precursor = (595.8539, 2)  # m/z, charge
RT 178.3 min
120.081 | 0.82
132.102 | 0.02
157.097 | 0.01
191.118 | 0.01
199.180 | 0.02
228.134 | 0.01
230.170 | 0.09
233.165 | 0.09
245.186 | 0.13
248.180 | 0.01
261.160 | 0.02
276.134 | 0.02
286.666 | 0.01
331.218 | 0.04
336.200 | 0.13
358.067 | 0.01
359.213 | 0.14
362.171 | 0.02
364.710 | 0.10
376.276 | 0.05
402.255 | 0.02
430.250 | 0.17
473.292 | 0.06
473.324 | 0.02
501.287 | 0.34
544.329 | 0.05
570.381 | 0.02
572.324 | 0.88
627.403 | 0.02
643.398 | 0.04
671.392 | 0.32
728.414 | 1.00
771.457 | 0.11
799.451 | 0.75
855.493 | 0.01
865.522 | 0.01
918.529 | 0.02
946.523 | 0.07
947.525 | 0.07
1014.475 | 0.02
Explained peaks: [(120.081, "Imm-F"), (132.102, "y(1)+"), (157.097, "int VG"), (228.134, "int AVG"), (230.170, "cleaved tag"), (233.165, "int FL-CO"), (245.186, "y(2)+"), (261.160, "int FL"), (276.134, "int GAF"), (331.218, "a(1)+"), (359.213, "b(1)+"), (402.255, "a(2)+"), (430.250, "b(2)+"), (473.292, "a(3)+"), (501.287, "b(3)+"), (544.329, "a(4)+"), (572.324, "b(4)+"), (643.398, "a(5)+"), (671.392, "b(5)+"), (728.414, "b(6)+"), (771.457, "a(7)+"), (799.451, "b(7)+"), (918.529, "a(8)+"), (946.523, "b(8)+"), (947.525, "b(8)+ M+1")]
What it could be:
- (tmt)-EAAAVGAFLI (99%)
PTMs: a TMT 6/10/11-plex tag on the N-terminus; Chemical formula: C53[13C]4H92N11[15N]O15; Theoretical neutral mass: 1189.6910 Da; Error: +1.9 ppm; Bond coverage: 9 of 9; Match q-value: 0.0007; Protein match: Methionine adenosyltransferase 2 subunit beta (MAT2B, Q9NZL9); Position in protein: 123-132; Measured neutral mass: 1189.693 Da; Cleavage: one end was not made by the enzyme; Residues the ladder does not order: none

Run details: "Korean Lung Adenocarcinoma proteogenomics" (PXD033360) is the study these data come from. The sample originates from Homo sapiens. The protein sample was treated with trypsin for digestion. Fragmentation by HCD; spectra measured on Q Exactive.